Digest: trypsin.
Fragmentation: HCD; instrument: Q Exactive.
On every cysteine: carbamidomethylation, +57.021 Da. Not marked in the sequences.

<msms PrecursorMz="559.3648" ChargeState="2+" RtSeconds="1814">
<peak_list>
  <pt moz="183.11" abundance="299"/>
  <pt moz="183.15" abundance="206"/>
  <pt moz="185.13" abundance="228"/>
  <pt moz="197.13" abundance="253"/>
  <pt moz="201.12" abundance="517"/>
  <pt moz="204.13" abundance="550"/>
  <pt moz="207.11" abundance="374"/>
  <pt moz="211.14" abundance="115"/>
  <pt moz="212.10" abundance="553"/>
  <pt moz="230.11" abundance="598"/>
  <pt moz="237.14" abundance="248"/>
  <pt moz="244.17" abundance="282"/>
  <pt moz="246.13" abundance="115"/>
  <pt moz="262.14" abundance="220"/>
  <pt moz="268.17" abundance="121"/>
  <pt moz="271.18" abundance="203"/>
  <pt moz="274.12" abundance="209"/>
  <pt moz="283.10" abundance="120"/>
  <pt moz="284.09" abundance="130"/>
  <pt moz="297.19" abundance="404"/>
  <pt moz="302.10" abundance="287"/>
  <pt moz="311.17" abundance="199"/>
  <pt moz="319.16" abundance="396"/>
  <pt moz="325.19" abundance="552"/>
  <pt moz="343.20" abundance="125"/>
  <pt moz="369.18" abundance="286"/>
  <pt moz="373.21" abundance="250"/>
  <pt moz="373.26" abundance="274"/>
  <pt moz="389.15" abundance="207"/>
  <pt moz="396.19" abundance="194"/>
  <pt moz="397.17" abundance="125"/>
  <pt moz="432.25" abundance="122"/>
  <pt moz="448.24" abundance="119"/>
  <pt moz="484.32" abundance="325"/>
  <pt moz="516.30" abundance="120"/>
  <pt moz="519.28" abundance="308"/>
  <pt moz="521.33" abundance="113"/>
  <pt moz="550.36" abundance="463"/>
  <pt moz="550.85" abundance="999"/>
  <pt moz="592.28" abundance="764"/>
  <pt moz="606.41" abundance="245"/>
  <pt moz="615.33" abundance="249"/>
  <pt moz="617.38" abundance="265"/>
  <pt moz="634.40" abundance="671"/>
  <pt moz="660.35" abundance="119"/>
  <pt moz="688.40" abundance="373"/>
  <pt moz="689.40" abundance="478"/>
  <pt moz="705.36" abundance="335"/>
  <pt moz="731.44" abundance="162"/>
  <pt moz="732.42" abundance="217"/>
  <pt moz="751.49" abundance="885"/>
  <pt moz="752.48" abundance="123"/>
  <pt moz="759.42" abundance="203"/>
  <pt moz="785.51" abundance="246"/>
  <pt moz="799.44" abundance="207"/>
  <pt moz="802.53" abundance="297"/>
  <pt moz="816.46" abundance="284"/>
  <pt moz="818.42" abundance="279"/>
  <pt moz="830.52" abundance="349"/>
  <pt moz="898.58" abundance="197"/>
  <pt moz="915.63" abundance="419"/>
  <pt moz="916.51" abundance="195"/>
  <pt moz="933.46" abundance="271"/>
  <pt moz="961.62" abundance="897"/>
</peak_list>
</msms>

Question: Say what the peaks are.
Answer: {"y4": 484.32, "y7 +PGL": 751.49, "y9 +PL": 961.62, "b5": 521.33, "b6 +L": 634.40, "b8 +PV": 830.52, "y2-17": 271.18, "b2-17": 237.14, "b6-17": 617.38, "a6": 606.41, "a8": 802.53, "prec-18^2+": 550.36, "prec-17^2+": 550.85, "internal LPG": 268.17}

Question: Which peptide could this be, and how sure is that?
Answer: RPLPGLPVIR
Confidence in the match: 99%

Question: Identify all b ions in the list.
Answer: b5, b6 and b8.

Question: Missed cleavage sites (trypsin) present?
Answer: No missed sites.

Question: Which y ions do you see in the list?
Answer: y4, y7 and y9.

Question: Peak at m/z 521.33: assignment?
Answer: It is b5 at m/z 521.33: the first 5 residues (RPLPG), charge 1+.